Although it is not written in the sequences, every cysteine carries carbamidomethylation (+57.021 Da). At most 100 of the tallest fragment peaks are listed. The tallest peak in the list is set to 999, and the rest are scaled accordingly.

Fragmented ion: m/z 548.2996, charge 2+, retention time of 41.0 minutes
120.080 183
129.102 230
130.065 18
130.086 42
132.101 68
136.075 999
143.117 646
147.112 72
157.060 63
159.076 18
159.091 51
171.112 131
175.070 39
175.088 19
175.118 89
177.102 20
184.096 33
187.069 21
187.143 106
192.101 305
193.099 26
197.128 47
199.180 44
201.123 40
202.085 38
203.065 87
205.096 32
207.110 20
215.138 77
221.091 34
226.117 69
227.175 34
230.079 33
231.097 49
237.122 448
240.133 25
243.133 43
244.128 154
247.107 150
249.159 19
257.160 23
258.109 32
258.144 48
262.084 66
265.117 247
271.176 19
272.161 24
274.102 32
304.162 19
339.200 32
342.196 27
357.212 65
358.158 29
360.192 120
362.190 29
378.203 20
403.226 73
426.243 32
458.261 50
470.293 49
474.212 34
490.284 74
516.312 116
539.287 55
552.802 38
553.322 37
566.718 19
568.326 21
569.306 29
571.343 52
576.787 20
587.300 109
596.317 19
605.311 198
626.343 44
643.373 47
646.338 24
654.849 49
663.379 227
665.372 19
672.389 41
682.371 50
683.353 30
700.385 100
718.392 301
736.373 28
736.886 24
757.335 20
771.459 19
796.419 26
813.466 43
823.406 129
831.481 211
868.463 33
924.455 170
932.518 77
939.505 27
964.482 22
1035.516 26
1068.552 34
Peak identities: 132.101 y1 +L; 362.190 y3 +TE; 490.284 y4 +K; 605.311 y5 +D; 718.392 y6 +L; 831.481 y7 +I; 932.518 y8 +T; 265.117 b2 +YT; 378.203 b3 +I; 964.482 b8; 243.133 y2-H2O; 587.300 y5-H2O; 700.385 y6-H2O; 813.466 y7-H2O; 247.107 b2-H2O; 360.192 b3-H2O; 237.122 a2; 539.287 prec-H2O++; 187.143 internal-TI-CO; 197.128 internal-TI-H2O; 199.180 internal-IL-CO; 215.138 internal-TI; 227.175 internal-IL; 231.097 internal-TE; 244.128 internal-DK; 357.212 internal-LDK; 458.261 internal-LDKT; 470.293 internal-ILDK; 136.075 imm Y
Putative peptide: YTILDKTEL [near certain, 99%]
Mods: none | Calculated monoisotopic mass: 1094.5859 Da | Precursor error: -1.2 ppm | Intensity explained: 48% | Measured neutral mass: 1094.585 Da | Order taken from the database: T7-E8

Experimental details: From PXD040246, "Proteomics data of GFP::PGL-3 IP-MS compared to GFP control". Source organism: Caenorhabditis elegans. Sample details: material: embryos; treatment: heat stress (26 °C); extract: GFP-Trap immunoprecipitation. Protease used: trypsin. Instrument used: Orbitrap Exploris 480. Fragmentation used: HCD.